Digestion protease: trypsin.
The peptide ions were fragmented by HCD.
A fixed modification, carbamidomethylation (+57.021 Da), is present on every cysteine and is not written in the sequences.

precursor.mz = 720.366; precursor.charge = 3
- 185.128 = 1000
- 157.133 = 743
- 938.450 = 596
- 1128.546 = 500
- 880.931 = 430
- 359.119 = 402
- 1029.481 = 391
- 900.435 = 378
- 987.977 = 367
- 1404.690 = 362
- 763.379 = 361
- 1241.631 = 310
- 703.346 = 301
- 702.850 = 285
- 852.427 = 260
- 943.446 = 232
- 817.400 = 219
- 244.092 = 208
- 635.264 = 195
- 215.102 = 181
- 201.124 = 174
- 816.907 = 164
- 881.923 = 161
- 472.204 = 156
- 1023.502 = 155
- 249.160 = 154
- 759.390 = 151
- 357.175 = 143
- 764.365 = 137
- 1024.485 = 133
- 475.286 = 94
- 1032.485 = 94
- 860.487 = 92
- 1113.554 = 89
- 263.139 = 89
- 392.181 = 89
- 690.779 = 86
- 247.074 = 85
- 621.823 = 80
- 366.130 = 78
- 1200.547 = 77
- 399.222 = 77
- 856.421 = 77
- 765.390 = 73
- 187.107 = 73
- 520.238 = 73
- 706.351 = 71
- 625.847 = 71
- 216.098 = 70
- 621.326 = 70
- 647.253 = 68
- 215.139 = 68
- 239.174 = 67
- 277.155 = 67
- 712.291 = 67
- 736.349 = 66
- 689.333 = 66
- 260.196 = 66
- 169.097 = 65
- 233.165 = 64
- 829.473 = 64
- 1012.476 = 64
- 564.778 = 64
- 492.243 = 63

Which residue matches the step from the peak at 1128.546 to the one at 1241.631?
Taking the difference yields 113.085, in agreement with leucine or isoleucine (L/I), residue mass 113.084.

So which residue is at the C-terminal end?
Lysine (K)

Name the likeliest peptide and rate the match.
LAVDGADIYIVEHGCATNIK
Conf.: 99%

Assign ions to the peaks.
260.20 → y2
475.29 → y4
706.35 → y6
763.38 → y7
900.44 → y8
1029.48 → y9
1128.55 → y10
564.78 → y10 2+
1241.63 → y11
621.33 → y11 2+
1404.69 → y12
702.85 → y12 2+
759.39 → y13 2+
816.91 → y14 2+
852.43 → y15 2+
880.93 → y16 2+
938.45 → y17 2+
987.98 → y18 2+
1023.50 → y19 2+
185.13 → b2
399.22 → b4
689.33 → y6-NH3
157.13 → a2
187.11 → int VD-CO
215.10 → int VD
216.10 → int TN
244.09 → int DGA
249.16 → int IY-CO
277.16 → int IY
357.18 → int GADI
359.12 → int DGAD
392.18 → int DIY
621.82 → y11 2+ isotope
703.35 → y12 2+ isotope

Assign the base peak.
The ion at m/z 185.128 is b2, corresponding to the first 2 residues (LA), charge 1+.

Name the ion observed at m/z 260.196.
m/z 260.196 corresponds to y2, i.e. the last 2 residues (IK), charge 1+.

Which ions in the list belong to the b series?
b2 and b4.